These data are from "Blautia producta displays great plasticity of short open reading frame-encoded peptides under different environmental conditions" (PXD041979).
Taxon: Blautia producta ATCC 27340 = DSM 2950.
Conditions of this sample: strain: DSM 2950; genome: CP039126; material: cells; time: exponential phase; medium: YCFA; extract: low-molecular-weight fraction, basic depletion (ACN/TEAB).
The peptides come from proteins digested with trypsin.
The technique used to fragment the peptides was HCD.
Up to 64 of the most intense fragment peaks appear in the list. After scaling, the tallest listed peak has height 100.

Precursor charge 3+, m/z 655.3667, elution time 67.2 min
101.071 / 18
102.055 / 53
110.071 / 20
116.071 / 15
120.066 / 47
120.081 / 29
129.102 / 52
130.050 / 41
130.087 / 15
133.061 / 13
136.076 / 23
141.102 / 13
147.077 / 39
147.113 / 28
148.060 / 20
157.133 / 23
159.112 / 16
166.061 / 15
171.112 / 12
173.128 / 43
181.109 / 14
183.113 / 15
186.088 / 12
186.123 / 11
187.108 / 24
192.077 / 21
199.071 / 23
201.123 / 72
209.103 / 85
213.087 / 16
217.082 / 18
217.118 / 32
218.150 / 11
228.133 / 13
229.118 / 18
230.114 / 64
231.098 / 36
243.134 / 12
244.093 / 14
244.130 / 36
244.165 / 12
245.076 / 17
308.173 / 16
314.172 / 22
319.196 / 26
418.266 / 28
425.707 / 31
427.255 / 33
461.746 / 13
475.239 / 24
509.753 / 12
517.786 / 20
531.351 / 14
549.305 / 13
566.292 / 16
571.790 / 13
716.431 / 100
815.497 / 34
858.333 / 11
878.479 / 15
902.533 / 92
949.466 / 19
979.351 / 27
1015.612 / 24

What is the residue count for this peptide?
Residue count: 19.

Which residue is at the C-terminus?
Lysine, written K.

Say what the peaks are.
y7 at 716.431, y9 at 902.533, b2 at 209.103, y2-17 at 201.123, y1-18 at 129.102, internal-SVG at 244.130, y8 at 815.497, b8^2+ at 425.707, y4 at 418.266, y1 at 147.113, y3 at 319.196, b9^2+ at 475.239, y10 at 1015.612, H immonium at 110.071, b9 at 949.466, Q immonium at 101.071, b11-18^2+ at 566.292, b3 at 308.173, y1-17 at 130.087, y5 at 531.351, a2 at 181.109, y2 at 218.150

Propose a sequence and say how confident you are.
#1 AHVDKPSDVLSVGQIVTAK 99%

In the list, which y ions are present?
y1, y2, y3, y4, y5, y7, y8, y9 and y10.

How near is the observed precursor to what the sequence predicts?
Theoretical m/z 655.3652; mass error +2.3 ppm.